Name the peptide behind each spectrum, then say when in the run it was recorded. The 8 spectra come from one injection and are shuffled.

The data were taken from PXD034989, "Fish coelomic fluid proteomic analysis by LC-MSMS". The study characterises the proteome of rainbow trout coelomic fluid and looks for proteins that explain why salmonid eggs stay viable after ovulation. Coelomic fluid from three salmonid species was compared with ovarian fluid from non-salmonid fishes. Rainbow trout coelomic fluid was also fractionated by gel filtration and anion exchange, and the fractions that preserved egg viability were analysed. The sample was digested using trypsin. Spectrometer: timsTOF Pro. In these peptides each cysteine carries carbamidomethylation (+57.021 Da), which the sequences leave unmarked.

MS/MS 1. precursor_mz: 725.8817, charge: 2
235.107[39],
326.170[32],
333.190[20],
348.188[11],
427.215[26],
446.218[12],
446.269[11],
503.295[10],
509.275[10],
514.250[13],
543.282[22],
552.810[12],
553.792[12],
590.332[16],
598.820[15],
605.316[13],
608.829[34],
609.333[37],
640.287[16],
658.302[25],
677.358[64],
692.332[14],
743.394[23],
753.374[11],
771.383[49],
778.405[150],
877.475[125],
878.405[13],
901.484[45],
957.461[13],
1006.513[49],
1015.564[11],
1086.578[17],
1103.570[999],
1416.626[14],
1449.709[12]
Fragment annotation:
1103.57,y10
778.41,y7
877.48,y8
677.36,y6
1006.51,y9
235.11,b2
609.33,y11²⁺ M+1
608.83,y11²⁺
326.17,int. PEV
427.22,int. PEVT
543.28,y10-H2O²⁺
333.19,y2
590.33,y5
514.25,int. PEVTS
348.19,b3
446.27,y3
503.30,y4
Putative peptide: YAIPEVTSSGIWK, 0.99
Elution time: 70.4 minutes

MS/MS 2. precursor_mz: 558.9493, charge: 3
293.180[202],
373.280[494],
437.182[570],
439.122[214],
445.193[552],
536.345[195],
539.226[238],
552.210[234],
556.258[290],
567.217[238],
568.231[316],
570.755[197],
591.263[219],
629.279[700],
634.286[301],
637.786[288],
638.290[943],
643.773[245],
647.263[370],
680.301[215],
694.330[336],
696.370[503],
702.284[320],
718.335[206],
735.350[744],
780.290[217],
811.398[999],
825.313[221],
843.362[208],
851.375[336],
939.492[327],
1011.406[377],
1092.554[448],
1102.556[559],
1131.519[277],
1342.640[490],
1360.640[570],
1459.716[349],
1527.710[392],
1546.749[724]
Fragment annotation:
811.40,y6
1546.75,y12
437.18,int. CYL
1360.64,y10
1102.56,y8
445.19,int. SVEE
696.37,y5
373.28,y3
1342.64,y10-H2O
1459.72,y11
939.49,y7
556.26,b5-NH3
567.22,int. YKDC
552.21,int. DCYL
718.34,b6-H2O
536.35,y4
Putative peptide: KSVEEYKDCYLLK, 0.99
Elution time: 32.5 minutes

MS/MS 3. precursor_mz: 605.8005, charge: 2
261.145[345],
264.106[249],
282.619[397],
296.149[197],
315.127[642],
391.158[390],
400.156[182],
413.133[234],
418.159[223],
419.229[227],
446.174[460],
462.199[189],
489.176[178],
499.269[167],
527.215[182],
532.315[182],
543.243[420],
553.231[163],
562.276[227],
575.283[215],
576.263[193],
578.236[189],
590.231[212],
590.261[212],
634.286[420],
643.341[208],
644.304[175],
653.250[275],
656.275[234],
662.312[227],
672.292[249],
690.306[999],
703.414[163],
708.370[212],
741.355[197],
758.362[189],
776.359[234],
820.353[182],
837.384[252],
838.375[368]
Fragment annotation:
690.31,b6
391.16,b3
261.15,y2
837.38,b7
672.29,b6-H2O
662.31,a6
575.28,b5
462.20,b4
820.35,b7-NH3
Putative peptide: FNEALDFLLE, 0.99
Elution time: 94.8 minutes

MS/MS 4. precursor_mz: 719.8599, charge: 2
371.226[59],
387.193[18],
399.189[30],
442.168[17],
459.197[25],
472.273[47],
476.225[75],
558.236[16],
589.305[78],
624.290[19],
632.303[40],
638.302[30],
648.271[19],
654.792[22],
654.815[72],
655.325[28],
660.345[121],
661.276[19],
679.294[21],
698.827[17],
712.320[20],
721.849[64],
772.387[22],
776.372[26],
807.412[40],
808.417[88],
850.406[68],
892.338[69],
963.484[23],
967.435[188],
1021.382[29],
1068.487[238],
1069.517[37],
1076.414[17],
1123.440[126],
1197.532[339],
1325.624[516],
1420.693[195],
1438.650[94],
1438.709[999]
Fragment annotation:
1438.71,precursor
1325.62,y10
1197.53,y9
1068.49,y8
967.44,y7
660.35,y5
589.31,y4
476.23,y3
850.41,b7
371.23,b3
472.27,b4
807.41,y6
632.30,b5
459.20,y3-NH3
963.48,b8
624.29,b10-NH3²⁺
Putative peptide: IKETCFAIWDR, 0.99
Elution time: 52.0 minutes

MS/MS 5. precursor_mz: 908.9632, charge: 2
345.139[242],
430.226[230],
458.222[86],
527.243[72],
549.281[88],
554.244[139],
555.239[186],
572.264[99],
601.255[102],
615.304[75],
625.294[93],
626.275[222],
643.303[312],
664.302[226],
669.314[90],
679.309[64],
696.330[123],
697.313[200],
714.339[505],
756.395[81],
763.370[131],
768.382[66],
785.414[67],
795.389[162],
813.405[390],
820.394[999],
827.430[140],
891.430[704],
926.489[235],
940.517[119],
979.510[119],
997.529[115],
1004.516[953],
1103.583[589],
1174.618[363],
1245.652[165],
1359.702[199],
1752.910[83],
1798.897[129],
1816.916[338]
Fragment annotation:
820.39,y7
1004.52,y9
891.43,y8
1103.58,y10
714.34,b8
813.41,b9
1174.62,y11
1816.92,precursor
643.30,b7
345.14,b4
926.49,b10
430.23,a5
664.30,y5
626.28,b7-NH3
697.31,b8-NH3
1359.70,y13
555.24,b6-NH3
1245.65,y12
795.39,b9-H2O
827.43,y8-CH4SO
763.37,y6
696.33,b8-H2O
940.52,y9-CH4SO
979.51,b11-H2O
997.53,b11
572.26,b6
625.29,b7-H2O
549.28,y4
458.22,b5
756.40,y7-CH4SO
615.30,a7
785.41,a9
Putative peptide: GATDINAAVLAGVDM(ox)INR, 0.99
Elution time: 73.7 minutes

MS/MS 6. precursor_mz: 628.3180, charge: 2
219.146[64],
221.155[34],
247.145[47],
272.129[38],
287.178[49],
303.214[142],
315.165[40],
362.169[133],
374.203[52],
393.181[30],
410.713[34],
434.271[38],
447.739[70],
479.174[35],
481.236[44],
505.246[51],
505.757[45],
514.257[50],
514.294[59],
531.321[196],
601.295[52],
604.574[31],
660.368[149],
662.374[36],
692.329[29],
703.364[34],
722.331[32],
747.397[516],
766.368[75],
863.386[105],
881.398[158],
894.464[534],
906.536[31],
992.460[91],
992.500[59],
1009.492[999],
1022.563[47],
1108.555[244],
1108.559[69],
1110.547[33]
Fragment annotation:
1009.49,y8
894.46,y7
747.40,y6
531.32,y4
660.37,y5
303.21,y2
362.17,b3
992.46,y8-NH3
447.74,y7²⁺
1108.56,y9
219.15,a2
514.29,y4-NH3
374.20,y6²⁺
505.25,y8²⁺
514.26,int. EIDR
247.15,b2
479.17,int. DFSE
Putative peptide: FVDFSEIDRK, 0.99
Elution time: 45.0 minutes

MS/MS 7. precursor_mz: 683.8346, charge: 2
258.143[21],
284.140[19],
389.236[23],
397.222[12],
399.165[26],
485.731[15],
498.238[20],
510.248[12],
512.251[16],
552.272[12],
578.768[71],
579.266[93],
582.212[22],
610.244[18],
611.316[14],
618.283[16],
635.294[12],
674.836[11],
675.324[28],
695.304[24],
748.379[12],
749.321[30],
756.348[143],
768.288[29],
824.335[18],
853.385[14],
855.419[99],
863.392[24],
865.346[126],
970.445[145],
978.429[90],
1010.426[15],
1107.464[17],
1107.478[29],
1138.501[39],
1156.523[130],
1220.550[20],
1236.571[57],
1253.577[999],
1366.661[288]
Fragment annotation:
1253.58,y10
1366.66,precursor
970.45,y8
756.35,y6
1156.52,y9
855.42,y7
579.27,y9²⁺ M+1
978.43,b8
578.77,y9²⁺
1236.57,y10-NH3
1138.50,y9-H2O
675.32,precursor-NH3²⁺
399.17,int. PWD
863.39,b7
389.24,y3
258.14,y2-H2O
1220.55,b10
284.14,int. PW
618.28,y10-H2O²⁺
512.25,b4
485.73,y8²⁺
611.32,b5
748.38,b6
397.22,b3
635.29,int. PWDVH
674.84,precursor-H2O²⁺
Putative peptide: IPWDVHDDIEK, 0.99
Elution time: 45.9 minutes

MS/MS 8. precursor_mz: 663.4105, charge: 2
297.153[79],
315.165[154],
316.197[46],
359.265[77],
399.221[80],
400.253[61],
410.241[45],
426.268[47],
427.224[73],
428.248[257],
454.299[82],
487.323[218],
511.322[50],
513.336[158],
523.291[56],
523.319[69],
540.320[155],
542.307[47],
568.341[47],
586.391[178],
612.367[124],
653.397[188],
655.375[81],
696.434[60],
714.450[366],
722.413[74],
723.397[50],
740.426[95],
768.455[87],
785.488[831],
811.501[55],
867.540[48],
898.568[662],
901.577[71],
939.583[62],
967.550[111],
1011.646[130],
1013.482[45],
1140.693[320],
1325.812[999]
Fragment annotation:
1325.81,precursor
785.49,y7
898.57,y8
714.45,y6
1140.69,y10
428.25,b4
487.32,y4
586.39,y5
315.17,b3
1011.65,y9
612.37,b6
967.55,b9
740.43,b7
768.46,y7-NH3
297.15,b3-H2O
359.27,y3
722.41,b7-H2O
523.32,b5-H2O
400.25,a4
723.40,b7-NH3
426.27,int. LLAQ
410.24,b4-H2O
Putative peptide: GKELLAQVQLVK, 0.99
Elution time: 48.2 minutes